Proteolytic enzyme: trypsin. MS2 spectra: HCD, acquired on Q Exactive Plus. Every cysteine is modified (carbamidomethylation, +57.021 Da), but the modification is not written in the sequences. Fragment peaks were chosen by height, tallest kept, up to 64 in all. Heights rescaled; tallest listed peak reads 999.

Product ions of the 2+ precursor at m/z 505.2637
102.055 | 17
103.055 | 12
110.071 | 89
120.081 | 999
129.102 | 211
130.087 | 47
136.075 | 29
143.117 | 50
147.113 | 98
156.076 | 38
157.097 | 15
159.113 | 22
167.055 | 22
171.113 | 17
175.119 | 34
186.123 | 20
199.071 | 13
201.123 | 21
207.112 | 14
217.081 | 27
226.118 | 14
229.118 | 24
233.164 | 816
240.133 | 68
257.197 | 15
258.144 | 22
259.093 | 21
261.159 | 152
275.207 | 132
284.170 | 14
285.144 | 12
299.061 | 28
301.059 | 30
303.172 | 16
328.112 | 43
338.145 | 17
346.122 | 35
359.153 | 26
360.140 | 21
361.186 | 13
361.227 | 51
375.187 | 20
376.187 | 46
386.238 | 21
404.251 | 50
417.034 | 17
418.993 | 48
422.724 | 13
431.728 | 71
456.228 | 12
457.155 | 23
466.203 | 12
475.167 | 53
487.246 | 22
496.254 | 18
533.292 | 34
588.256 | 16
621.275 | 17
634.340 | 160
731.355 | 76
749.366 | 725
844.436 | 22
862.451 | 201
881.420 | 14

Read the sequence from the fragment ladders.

With a charge of 2+, the precursor at m/z 505.2637 amounts to 1008.513 Da as a neutral molecule.

y ladder, starting at 19.018 for water plus a proton, read from the C-terminus:
y1 147.113: +128.095 = K
y2 275.207: +128.094 = K
y3 404.251: +129.044 = E
y4 533.292: +129.041 = E
y5 634.340: +101.048 = T
y6 749.366: +115.026 = D
y7 862.451: +113.085 = L/I
From: last y ion; to: whole peptide (MH+); difference: 147.07 = F

Beginning at a proton (1.007), read the b ions from the N-terminus:
b2 261.159: +260.152 = a gap that may be F + L/I (this step gives no order)
b3 376.187: +115.028 = D

The peptide FLDTEEKK is the match, with a theoretical mass of 1008.513 Da. Caveat: nothing in these steps tells L from I.

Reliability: 0.99
Assignments:
* 102.055 = Imm-E
* 120.081 = Imm-F
* 129.102 = y1-H2O
* 130.087 = y1-NH3
* 147.113 = y1
* 199.071 = int(DT-H2O)
* 201.123 = int(LD-CO)
* 217.081 = int(DT)
* 229.118 = int(LD)
* 233.164 = a2
* 257.197 = y2-H2O
* 258.144 = y4-H2O^2
* 259.093 = int(EE)
* 261.159 = b2
* 275.207 = y2
* 328.112 = int(DTE-H2O)
* 346.122 = int(DTE)
* 360.140 = int(TEE)
* 375.187 = y6^2
* 376.187 = b3
* 386.238 = y3-H2O
* 404.251 = y3
* 422.724 = y7-H2O^2
* 431.728 = y7^2
* 475.167 = int(DTEE)
* 496.254 = precursor-H2O^2
* 533.292 = y4
* 634.340 = y5
* 731.355 = y6-H2O
* 749.366 = y6
* 844.436 = y7-H2O
* 862.451 = y7